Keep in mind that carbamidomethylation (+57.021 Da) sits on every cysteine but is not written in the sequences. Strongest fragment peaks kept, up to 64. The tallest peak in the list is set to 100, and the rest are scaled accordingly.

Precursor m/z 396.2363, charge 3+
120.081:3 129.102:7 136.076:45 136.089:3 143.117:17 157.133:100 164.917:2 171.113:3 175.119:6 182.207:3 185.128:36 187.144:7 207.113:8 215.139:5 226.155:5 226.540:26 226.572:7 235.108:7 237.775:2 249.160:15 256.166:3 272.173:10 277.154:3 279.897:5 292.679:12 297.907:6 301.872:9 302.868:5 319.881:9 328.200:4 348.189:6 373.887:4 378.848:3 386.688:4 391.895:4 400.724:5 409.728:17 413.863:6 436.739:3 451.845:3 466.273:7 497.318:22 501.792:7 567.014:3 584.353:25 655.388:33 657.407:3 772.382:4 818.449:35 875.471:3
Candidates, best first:
1. ALALYASPKPR: 99%
Elemental formula: C55H91N15O14 | Explained intensity: 72% | Cleavages seen: 8 of 10 | Residues the ladder does not order: A1-L2, P8-K9
Assignments: 157.133 (a2), 136.076 (immonium Y), 185.128 (b2), 818.449 (y7), 655.388 (y6), 584.353 (y5), 497.318 (y4), 409.728 (y7(2+)), 249.160 (y4(2+)), 292.679 (y5(2+)), 272.173 (y2), 207.113 (internal-YA-CO), 501.792 (y9(2+)), 235.108 (internal-YA), 466.273 (y8(2+)), 348.189 (internal-ALY), 175.119 (y1), 400.724 (y7-H2O(2+)), 226.155 (internal-PK), 328.200 (y6(2+)), 277.154 (internal-LY), 256.166 (b3)

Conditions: Sample source (organism): Fomitopsis pinicola. Proteolytic enzyme: trypsin. Data were collected on Orbitrap Exploris 480.